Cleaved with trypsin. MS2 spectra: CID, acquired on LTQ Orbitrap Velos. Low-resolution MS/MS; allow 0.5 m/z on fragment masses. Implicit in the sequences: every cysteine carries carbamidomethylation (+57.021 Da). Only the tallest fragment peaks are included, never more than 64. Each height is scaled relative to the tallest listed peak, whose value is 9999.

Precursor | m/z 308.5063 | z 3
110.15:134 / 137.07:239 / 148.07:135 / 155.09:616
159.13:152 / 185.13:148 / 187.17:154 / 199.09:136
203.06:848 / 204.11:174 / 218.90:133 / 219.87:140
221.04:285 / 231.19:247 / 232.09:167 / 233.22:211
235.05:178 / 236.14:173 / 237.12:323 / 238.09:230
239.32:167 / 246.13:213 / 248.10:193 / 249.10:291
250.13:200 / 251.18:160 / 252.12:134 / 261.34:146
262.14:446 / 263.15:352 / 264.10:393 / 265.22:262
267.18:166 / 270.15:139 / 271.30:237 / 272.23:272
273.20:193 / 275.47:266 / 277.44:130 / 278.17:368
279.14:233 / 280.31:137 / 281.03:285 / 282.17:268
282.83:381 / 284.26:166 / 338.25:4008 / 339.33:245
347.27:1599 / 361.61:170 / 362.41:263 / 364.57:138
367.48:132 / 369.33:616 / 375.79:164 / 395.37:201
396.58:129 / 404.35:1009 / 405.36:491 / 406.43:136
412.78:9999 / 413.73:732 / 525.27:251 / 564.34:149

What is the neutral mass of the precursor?
Neutral mass: 922.497 Da; formula: (m/z − 1.00728) × 3.

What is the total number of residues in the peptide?
Number of residues: 7.

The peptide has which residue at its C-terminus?
The residue is lysine (K).

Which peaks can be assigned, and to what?
155.09  y1 +K[+8.0142]
404.35  y3 +LK[+8.0142]
282.83  y4^2 +C
347.27  y5^2 +E
412.78  y6^2 +M
231.19  b2 +VM
338.25  y5-H2O^2
203.06  a2 or y3^2

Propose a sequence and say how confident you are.
1. VMECLK[+8.0142]K[+8.0142] 98%

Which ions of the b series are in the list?
b2.

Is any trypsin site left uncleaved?
It has none.

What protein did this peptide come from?
Vacuolar protein sorting-associated protein 35 (VPS35, Q96QK1), residues 696 to 702.